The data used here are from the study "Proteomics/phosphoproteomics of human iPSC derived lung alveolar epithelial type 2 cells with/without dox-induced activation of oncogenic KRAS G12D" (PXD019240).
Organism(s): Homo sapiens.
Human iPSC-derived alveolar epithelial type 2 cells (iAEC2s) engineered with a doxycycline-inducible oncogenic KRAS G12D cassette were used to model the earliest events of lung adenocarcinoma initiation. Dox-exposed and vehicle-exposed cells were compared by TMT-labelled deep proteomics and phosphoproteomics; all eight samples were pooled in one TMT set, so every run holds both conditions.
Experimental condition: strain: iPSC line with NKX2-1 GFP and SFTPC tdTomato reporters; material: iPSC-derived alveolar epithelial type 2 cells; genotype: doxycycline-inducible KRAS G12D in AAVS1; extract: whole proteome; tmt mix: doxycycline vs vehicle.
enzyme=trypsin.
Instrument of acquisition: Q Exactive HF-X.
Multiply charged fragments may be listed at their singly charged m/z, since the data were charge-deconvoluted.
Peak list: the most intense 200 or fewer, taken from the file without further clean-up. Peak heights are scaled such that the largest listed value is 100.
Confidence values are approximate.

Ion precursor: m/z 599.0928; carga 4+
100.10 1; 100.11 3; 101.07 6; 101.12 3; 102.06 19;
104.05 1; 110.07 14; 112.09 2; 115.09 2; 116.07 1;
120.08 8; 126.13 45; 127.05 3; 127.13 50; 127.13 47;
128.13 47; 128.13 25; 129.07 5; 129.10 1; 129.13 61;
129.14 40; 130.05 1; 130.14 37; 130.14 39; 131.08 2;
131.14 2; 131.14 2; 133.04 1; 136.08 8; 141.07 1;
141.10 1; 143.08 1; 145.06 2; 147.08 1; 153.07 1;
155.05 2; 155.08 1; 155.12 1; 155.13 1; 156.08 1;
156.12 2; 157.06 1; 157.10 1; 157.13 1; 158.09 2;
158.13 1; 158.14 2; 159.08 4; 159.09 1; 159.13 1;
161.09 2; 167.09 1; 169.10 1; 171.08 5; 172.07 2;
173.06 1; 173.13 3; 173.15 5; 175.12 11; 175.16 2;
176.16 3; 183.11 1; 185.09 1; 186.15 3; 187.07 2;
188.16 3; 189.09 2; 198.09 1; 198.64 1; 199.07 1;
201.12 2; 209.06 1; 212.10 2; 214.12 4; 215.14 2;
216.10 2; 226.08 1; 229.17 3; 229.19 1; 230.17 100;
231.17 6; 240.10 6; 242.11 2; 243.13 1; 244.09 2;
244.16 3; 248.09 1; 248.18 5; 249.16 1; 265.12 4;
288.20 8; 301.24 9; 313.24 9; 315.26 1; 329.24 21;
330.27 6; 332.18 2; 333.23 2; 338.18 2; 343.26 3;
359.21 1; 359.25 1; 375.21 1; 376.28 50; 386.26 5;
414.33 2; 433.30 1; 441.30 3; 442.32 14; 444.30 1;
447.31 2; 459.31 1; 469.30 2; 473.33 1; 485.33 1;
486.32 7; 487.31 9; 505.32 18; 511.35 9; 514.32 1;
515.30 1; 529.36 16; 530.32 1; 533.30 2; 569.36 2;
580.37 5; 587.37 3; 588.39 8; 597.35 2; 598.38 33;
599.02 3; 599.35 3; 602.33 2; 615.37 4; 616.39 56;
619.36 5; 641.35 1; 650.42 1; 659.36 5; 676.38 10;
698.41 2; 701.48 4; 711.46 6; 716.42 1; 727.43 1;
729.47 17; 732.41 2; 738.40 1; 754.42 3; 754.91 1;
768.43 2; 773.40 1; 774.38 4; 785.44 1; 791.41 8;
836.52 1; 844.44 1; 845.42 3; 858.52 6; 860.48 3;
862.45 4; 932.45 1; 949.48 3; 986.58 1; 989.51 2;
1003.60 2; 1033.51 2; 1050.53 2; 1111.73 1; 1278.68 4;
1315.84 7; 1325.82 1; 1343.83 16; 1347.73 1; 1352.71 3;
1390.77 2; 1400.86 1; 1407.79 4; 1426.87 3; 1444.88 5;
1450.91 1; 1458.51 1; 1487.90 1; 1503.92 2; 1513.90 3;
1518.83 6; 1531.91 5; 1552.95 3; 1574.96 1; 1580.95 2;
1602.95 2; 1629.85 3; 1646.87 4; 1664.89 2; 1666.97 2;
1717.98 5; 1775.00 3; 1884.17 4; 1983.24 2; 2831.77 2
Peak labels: 101.07 (immonium Q), 102.06 (immonium E), 126.13 (tag reporter), 127.13 (tag reporter), 127.13 (tag reporter), 128.13 (tag reporter), 128.13 (tag reporter), 129.13 (tag reporter), 129.14 (tag reporter), 130.14 (tag reporter), 130.14 (tag reporter), 131.08 (int. SA-CO), 131.14 (tag reporter), 131.14 (tag reporter), 141.07 (int. SA-H2O), 145.06 (int. DG-CO), 159.08 (int. SA), 161.09 (int. TS-CO), 171.08 (int. TS-H2O), 172.07 (int. GN), 173.06 (int. DG), 173.13 (int. IS-CO), 183.11 (int. IS-H2O), 187.07 (int. AD), 189.09 (int. TS), 201.12 (int. IS), 215.14 (int. IE-CO), 216.10 (int. NE-CO), 226.08 (int. NE-H2O), 230.17 (whole tag), 231.17 (whole tag M+1), 243.13 (int. IE), 244.09 (int. NE), 244.16 (y2-H2O 2+), 301.24 (a1), 329.24 (b1), 359.25 (y1-NH3), 376.28 (y1), 414.33 (a2), 441.30 (int. K[+229.1629]T-H2O), 442.32 (b2), 459.31 (int. K[+229.1629]T), 486.32 (int. QK[+229.1629]), 487.31 (y2-H2O), 505.32 (y2), 511.35 (b3-H2O), 529.36 (b3), 569.36 (int. QK[+229.1629]T-H2O), 587.37 (int. QK[+229.1629]T), 588.39 (a4), 597.35 (int. EQK[+229.1629]-H2O), 602.33 (y3-NH3), 615.37 (int. EQK[+229.1629]), 616.39 (b4), 619.36 (y3), 659.36 (y4-NH3), 676.38 (y4), 701.48 (a5), 711.46 (b5-H2O), 716.42 (int. EQK[+229.1629]T), 729.47 (b5), 768.43 (y10 2+), 773.40 (y5-H2O), 774.38 (y5-NH3), 791.41 (y5), 844.44 (y6-H2O), 845.42 (y6-NH3), 858.52 (b6), 862.45 (y6), 932.45 (y7-NH3), 949.48 (y7), 986.58 (b7), 1033.51 (y8-NH3), 1050.53 (y8), 1315.84 (a8), 1325.82 (b8-H2O), 1343.83 (b8), 1390.77 (y9-NH3), 1407.79 (y9), 1426.87 (b9-H2O), 1444.88 (b9), 1503.92 (a10), 1513.90 (b10-H2O), 1518.83 (y10-NH3), 1531.91 (b10), 1574.96 (a11), 1602.95 (b11), 1646.87 (y11-H2O), 1664.89 (y11), 1717.98 (b12), 1775.00 (b13)
Proposed peptide: [+229.1629]-VISSIEQK[+229.1629]TSADGNEK[+229.1629]
Certainty: 0.99
Modified residues: a TMT 6/10/11-plex tag on the N-terminus, a TMT 6/10/11-plex tag on K8 and a TMT 6/10/11-plex tag on K16
Chemical formula: C94[13C]12H180N23[15N]3O35
Monoisotopic mass: 2392.3418 Da
Error: +0.1 ppm